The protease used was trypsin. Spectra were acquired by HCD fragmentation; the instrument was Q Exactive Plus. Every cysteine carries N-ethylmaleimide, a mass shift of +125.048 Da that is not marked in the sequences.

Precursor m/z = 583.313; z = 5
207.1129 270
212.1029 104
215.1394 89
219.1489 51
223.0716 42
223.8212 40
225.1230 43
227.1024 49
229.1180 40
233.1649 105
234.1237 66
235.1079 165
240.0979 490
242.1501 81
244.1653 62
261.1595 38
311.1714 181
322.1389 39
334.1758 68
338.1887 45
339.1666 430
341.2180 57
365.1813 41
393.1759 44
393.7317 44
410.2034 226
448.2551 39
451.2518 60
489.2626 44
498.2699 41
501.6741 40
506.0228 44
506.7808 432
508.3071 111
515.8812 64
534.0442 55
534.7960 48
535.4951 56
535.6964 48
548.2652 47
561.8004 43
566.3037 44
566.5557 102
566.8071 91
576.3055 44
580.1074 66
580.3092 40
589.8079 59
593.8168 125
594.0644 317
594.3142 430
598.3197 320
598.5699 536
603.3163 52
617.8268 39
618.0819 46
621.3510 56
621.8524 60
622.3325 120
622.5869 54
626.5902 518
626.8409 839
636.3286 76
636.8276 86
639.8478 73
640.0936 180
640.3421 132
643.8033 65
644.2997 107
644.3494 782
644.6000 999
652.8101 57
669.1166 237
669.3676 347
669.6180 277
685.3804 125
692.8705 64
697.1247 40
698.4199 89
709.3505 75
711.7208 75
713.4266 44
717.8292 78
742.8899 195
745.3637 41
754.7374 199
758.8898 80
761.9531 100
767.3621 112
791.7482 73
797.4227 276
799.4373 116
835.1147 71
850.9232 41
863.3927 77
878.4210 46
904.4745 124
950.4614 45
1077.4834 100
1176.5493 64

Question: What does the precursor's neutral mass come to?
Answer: It comes to 2911.529 Da, via (m/z − 1.00728) × 5.

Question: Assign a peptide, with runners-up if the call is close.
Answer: (pyro)-QQVALQEIRHEIDQTKPEVEQVRR
Posterior probability: 0.99

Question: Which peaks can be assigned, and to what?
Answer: 212.1029 is a2, 223.0716 is b2-17, 240.0979 is b2, 311.1714 is a3, 322.1389 is b3-17, 338.1887 is y8(3+), 339.1666 is b3, 393.1759 is b4-17, 393.7317 is y6(2+), 410.2034 is b4, 498.2699 is y8-17(2+), 506.7808 is y8(2+), 535.4951 is y22(5+), 535.6964 is y22(5+) isotope, 576.3055 is y14(3+), 593.8168 is b10(2+), 621.3510 is y10(2+), 621.8524 is y10(2+) isotope, 685.3804 is y11(2+), 711.7208 is y17(3+), 742.8899 is y12(2+), 754.7374 is y18(3+), 797.4227 is y19(3+), 799.4373 is y13(2+), 835.1147 is y20(3+)
Likely co-fragmented peptide: SFVLQVDVDTEFHSK (3+), giving 235.1079 is b2, 334.1758 is b3, 863.3927 is y7, 1077.4834 is y9, 1176.5493 is y10